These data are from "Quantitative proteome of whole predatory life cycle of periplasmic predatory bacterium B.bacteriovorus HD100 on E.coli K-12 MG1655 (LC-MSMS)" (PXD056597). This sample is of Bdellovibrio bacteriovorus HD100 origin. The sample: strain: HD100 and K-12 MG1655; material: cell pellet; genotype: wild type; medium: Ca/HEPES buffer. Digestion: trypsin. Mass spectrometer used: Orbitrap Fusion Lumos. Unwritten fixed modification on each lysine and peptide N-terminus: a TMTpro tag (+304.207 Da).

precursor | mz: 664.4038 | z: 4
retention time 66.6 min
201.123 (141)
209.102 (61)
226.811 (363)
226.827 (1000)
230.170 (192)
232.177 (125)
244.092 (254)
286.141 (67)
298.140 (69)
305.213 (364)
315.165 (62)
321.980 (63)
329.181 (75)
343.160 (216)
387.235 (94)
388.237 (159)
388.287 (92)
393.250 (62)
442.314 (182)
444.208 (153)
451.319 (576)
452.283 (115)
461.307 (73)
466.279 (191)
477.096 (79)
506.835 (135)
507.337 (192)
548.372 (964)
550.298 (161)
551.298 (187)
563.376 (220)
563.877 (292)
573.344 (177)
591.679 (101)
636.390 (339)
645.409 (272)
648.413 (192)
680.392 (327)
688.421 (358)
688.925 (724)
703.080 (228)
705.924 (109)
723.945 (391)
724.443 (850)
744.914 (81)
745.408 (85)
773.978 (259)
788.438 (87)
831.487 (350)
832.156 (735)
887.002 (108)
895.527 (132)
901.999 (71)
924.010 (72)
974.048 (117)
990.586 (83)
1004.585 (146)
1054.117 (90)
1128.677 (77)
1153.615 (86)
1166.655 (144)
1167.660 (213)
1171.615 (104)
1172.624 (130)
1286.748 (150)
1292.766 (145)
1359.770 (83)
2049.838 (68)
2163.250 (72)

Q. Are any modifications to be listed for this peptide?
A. No, none to report.

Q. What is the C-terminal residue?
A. K, that is, lysine.

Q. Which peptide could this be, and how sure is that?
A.
1) RVEIEITVDESKVPK [very high]

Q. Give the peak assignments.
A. y2 (548.372) | y1 (451.319) | cleaved tag (305.213) | b9^2 (680.392) | b13^3 (703.080) | y6^2 (648.413) | b5^2 (466.279) | b7^2 (573.344) | b12^2 (1004.585) | y7^2 (705.924) | b13^2 (1054.117) | b11^2 (788.438) | b9 (1359.770) | b10^2 (744.914) | b4-NH3^2 (393.250)

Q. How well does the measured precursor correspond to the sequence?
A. Calculated m/z: 664.4032; error: +0.9 ppm.